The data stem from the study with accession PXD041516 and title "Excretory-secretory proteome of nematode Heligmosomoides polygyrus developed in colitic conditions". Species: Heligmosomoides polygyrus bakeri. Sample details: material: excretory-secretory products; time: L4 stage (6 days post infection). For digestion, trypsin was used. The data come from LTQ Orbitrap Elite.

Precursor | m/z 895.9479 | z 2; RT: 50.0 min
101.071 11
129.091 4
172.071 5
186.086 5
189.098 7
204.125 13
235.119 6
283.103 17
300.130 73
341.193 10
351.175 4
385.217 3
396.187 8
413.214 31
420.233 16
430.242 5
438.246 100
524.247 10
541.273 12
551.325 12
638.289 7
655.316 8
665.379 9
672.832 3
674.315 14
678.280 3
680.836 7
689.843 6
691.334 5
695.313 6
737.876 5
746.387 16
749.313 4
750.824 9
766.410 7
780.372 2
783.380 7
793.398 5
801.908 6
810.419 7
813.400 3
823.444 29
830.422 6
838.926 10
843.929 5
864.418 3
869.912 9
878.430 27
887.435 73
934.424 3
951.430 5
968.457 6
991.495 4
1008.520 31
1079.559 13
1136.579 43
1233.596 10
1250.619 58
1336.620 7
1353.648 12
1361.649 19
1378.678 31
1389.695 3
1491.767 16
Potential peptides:
1. NGQLQNGANAGTNLPHGK, probability 99%
Modifications: none
Chemical formula: C73H119N27O26
Mass error: -0.4 ppm
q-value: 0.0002
Termini: one end was not made by the enzyme
Stretches of unproven order: N9-A10, G11-T12, H16-K18
Annotated peaks: 438.246 (y4); 300.130 (b3); 887.435 (parent-NH3 2+); 1250.619 (y13); 1136.579 (y12); 1008.520 (y10); 413.214 (b4); 1378.678 (y14); 823.444 (y8); 1361.649 (y14-NH3); 283.103 (b3-NH3); 420.233 (y4-H2O); 746.387 (y15 2+); 1491.767 (y15); 1079.559 (y11); 1353.648 (b14); 551.325 (y5); 541.273 (b5); 101.071 (Q immonium); 341.193 (y3); 838.926 (y17 2+); 524.247 (b5-NH3); 1233.596 (y13-NH3); 665.379 (y6); 655.316 (b6); 396.187 (b4-NH3); 1336.620 (b14-NH3); 638.289 (b6-NH3); 783.380 (b8); 680.836 (y14-H2O 2+); 810.419 (y16 2+); 689.843 (y14 2+); 801.908 (y16-NH3 2+); 695.313 (b7-NH3); 968.457 (b10); 235.119 (internal-PH); 830.422 (y17-NH3 2+); 172.071 (b2); 951.430 (b10-NH3); 186.086 (internal-GQ); 737.876 (y15-NH3 2+); 991.495 (y10-NH3); 385.217 (a4)